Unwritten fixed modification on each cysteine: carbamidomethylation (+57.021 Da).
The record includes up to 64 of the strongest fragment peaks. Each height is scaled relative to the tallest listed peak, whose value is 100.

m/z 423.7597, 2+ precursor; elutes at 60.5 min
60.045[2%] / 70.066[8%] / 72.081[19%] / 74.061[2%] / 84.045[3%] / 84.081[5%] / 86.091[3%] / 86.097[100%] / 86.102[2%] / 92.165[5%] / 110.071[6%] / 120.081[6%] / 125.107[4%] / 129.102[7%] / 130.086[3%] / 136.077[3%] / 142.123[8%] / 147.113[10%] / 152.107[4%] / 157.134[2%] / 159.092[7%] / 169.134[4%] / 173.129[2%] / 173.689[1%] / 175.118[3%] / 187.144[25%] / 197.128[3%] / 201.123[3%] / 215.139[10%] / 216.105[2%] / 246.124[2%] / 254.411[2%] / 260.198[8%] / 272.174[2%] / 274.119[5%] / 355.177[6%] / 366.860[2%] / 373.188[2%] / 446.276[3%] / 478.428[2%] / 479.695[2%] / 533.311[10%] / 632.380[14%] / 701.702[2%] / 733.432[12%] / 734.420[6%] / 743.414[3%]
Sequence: LTVSWLK
Probability: 98%
Intensity explained: 76%; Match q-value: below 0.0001; Residues whose order the peaks leave open: none
Peak identities: 147.113 (y(1)+), 260.198 (y(2)+), 446.276 (y(3)+), 533.311 (y(4)+), 632.380 (y(5)+), 733.432 (y(6)+), 215.139 (b(2)+), 129.102 (y(1)-H2O+), 130.086 (y(1)-NH3+), 197.128 (b(2)-H2O+), 187.144 (a(2)+), 173.129 (internal-TV-CO), 201.123 (internal-TV), 246.124 (internal-SW-CO), 274.119 (internal-SW), 355.177 (internal-VSW-H2O), 373.188 (internal-VSW), 60.045 (imm. S), 72.081 (imm. V), 74.061 (imm. T), 84.081 (imm. K-NH3), 86.097 (imm. L/I), 159.092 (imm. W)

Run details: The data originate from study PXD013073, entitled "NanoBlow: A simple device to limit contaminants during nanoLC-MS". Source species: Mus musculus. Experimental condition: material: brain tryptic digest; dose: 100 ng peptide injected. For digestion, trypsin was used. Note that the data were acquired on Q Exactive with HCD fragmentation.